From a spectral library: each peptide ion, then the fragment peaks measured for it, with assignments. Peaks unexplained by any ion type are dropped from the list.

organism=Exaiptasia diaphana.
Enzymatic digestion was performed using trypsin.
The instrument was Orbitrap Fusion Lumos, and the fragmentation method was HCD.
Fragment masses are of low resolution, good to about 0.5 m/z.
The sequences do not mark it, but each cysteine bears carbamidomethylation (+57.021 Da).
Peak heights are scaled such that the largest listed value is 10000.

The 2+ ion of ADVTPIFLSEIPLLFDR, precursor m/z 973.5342
```text
1089.65 (10000) (y9)
760.49 (8354) (y6)
1202.71 (7012) (y10)
1349.79 (6528) (y11)
1090.65 (6211) (y9 iso1)
1350.81 (4658) (y11 iso1)
873.52 (4087) (y7)
1560.02 (4021) (y13)
761.44 (3589) (y6 iso1)
1203.75 (3308) (y10 iso1)
1560.95 (3264) (y13 iso1)
1002.63 (3184) (y8)
175.10 (2969) (y1)
387.22 (2443) (b4)
286.20 (2319) (b3)
874.54 (1683) (y7 iso1)
369.28 (1631) (b4-18)
1003.62 (1545) (y8 iso1)
437.21 (1469) (y3)
120.14 (1294) (immonium F)
187.16 (1138) (b2)
484.22 (1065) (b5)
743.48 (1034) (y6-17)
```
Reliability: confident